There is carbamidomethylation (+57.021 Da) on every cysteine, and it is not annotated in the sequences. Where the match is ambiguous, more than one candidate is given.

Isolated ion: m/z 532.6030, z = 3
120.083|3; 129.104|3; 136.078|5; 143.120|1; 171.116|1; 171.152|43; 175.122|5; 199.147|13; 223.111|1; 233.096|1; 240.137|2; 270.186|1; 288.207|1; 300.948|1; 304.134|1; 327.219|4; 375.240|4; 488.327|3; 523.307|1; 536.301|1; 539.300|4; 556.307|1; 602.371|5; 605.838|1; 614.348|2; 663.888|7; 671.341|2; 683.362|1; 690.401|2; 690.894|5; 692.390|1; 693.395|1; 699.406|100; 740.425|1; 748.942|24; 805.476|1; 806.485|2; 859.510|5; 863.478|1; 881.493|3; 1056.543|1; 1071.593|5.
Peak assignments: 120.083 [imm F] | 136.078 [imm Y] | 175.122 [y1] | 223.111 [a2] | 233.096 [b2-H2O] | 288.207 [y2] | 304.134 [b3-H2O] | 556.307 [y4] | 671.341 [y5] | 1056.543 [y9]
Proposed peptide: YSAFAGTNLDMHLR, probability 90%
Modified residues: none
Molecular formula: C70H106N20O21S
Monoisotopic mass: 1594.7562 Da
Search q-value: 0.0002
Protein: Isochorismatase (pncA, A0A1D2KRL5)
Location: 106-119
Precursor neutral mass: 1594.787 Da
Residues the ladder does not order: Y1-A5, G6-L9, M11-H12
Probably mixed in: VVAVRPDGSLNISLR, charge 3, m/z 532.65; its peaks: 199.147 [b2] | 270.186 [b3] | 375.240 [y3] | 488.327 [y4] | 602.371 [y5] | 859.510 [y8] | 881.493 [b9] | 1071.593 [y10]

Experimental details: Recorded for this sample: material: bacterial cells; medium: meat simulation medium; time: exponential growth phase. Proteolysis was carried out with trypsin. Instrument: Q Exactive HF-X; fragmentation: HCD.